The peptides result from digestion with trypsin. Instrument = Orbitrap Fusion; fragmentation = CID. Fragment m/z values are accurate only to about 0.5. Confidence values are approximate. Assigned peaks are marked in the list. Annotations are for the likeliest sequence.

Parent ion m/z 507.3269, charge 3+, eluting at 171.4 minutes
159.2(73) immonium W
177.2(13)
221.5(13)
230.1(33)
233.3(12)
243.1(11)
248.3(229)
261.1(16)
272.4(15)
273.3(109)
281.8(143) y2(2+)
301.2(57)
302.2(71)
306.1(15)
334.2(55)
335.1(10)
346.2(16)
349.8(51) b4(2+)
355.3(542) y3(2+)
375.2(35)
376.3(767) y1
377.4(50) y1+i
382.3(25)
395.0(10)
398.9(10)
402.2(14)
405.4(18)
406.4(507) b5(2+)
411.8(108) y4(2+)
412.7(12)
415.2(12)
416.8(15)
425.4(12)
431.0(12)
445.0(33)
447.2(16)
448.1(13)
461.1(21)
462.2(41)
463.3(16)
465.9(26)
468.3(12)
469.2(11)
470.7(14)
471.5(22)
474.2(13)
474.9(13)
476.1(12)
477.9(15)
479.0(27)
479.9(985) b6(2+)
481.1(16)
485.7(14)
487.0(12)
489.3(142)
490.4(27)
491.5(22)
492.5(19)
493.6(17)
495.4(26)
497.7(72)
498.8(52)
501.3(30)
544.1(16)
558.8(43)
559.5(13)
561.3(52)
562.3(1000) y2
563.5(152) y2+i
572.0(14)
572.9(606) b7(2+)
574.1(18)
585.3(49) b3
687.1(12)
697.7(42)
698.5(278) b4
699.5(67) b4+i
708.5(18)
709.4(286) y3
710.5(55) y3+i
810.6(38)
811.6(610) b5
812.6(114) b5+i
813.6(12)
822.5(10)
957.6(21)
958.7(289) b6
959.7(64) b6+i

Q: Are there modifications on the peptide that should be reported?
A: Yes, the peptide bears a TMT 6/10/11-plex tag on the N-terminus and a TMT 6/10/11-plex tag on K8.

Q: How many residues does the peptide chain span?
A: 8 residues long.

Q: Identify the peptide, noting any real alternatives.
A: [+229.1629]-ELILLFWK[+229.1629]
Est. probability: 0.99